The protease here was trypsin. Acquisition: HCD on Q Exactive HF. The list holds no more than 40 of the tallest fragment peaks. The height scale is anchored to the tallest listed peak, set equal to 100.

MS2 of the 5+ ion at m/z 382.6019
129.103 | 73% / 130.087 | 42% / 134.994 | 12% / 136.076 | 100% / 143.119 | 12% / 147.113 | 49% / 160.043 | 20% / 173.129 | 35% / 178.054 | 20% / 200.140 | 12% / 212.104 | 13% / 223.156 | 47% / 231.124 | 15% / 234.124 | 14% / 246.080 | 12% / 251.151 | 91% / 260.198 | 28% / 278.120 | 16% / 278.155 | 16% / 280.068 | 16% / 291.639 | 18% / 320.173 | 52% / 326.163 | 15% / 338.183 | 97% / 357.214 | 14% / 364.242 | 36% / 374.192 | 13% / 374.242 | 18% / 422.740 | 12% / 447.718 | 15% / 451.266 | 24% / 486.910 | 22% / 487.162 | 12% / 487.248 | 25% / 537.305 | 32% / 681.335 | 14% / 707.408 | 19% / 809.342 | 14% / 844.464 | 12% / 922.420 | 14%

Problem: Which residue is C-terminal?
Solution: Lysine, i.e. K.

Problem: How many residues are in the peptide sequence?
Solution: The peptide is 16 residues long.

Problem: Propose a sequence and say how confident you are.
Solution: SLHIPNC[Carbamidomethyl]DKHGLYNLK (prob. 99%)

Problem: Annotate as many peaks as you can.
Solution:
| m/z | ion |
|---|---|
| 129.103 | y1-H2O |
| 130.087 | y1-NH3 |
| 136.076 | imm Y |
| 147.113 | y1 |
| 173.129 | a2 |
| 212.104 | PN internal |
| 223.156 | LH-CO internal |
| 251.151 | LH internal |
| 260.198 | y2 |
| 320.173 | b3-H2O |
| 338.183 | b3 |
| 357.214 | y3-NH3 |
| 374.242 | y3 |
| 422.740 | y7 2+ |
| 451.266 | b4 |
| 486.910 | y12 3+ |
| 487.162 | PNC[Carbamidomethyl]D internal |
| 487.248 | y12 3+ 13C |
| 537.305 | y4 |
| 681.335 | y11 2+ |
| 707.408 | y6 |
| 844.464 | y7 |

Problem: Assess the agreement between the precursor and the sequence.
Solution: The calculated m/z equals 382.6008; accordingly, the error equals +2.9 ppm.